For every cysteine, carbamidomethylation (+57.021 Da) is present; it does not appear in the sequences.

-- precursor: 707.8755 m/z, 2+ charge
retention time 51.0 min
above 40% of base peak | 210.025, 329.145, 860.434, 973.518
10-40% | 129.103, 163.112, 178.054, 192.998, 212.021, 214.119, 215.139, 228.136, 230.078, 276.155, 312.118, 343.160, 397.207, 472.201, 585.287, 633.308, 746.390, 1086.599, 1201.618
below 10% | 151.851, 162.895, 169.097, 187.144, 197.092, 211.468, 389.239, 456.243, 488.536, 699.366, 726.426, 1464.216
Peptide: VNDILNIDEIEK (confidence 0.99)
PTMs: none
Monoisotopic mass: 1413.7351 Da
Mass error: +0.9 ppm
Cleavages seen: 8 of 11
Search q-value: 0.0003
Peaks accounted for:
276.155: y2
389.239: y3
633.308: y5
746.390: y6
860.434: y7
973.518: y8
1086.599: y9
1201.618: y10
214.119: b2
329.145: b3
129.103: y1-H2O
197.092: b2-NH3
312.118: b3-NH3
699.366: precursor-NH3²⁺
228.136: LN internal
230.078: ND internal
343.160: NDI internal
456.243: NDIL internal
472.201: NIDE internal

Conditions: The digest was prepared with trypsin. Instrument: Q Exactive (fragmentation by HCD).